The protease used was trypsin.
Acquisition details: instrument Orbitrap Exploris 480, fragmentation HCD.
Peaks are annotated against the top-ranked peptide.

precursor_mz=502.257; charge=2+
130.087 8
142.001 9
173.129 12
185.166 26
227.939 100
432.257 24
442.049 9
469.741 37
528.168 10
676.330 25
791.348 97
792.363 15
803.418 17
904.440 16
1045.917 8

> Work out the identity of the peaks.
432.26: y4
676.33: y6
791.35: y7
904.44: y8
185.17: a2

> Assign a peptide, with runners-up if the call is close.
VLDEDSAVR (0.99)

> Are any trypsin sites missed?
No site was missed.

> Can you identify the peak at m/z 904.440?
Ion: y8. m/z: 904.440. Corresponds to the last 8 residues (LDEDSAVR), charge 1+.